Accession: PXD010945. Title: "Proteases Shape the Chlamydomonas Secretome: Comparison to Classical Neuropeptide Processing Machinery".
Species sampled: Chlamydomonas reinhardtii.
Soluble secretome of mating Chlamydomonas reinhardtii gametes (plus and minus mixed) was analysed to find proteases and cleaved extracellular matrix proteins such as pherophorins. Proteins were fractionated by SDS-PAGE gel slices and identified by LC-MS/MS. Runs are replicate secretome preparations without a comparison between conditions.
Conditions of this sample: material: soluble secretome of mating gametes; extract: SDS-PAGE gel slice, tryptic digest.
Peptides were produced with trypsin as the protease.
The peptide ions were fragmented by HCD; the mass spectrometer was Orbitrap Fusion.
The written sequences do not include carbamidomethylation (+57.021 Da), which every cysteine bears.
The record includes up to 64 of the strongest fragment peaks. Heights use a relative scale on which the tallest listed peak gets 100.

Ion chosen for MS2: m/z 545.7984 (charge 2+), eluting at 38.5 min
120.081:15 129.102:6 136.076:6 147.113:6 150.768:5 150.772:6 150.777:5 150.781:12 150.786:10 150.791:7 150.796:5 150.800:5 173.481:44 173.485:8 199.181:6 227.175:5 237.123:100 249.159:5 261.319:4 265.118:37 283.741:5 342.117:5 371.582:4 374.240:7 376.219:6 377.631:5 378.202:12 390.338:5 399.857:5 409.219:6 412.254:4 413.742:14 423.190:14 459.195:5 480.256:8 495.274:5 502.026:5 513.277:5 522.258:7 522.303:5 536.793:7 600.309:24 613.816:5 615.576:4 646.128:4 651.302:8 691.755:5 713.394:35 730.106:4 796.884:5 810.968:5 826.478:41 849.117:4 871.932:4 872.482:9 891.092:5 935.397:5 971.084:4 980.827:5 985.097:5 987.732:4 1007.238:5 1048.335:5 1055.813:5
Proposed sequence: TYLLSHAASK (prob. 99%)
Chemical formula: C49H79N13O15; Calculated monoisotopic mass: 1089.5819 Da; Explained intensity: 50%; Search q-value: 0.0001; Source protein: Inosine triphosphate pyrophosphatase (CHLRE_02g095089v5, A8JEL2); Species: Chlamydomonas reinhardtii; Neutral mass: 1089.582 Da
Ions assigned: {"y1-H2O": 129.10, "immonium Y": 136.08, "y1": 147.11, "internal LL-CO": 199.18, "internal LL": 227.18, "a2": 237.12, "b2": 265.12, "y4": 376.22, "b3": 378.20, "internal LSHA": 409.22, "y8++": 413.74, "y9++": 495.27, "y5": 513.28, "precursor-H2O++": 536.79, "y6": 600.31, "y7": 713.39, "y8": 826.48}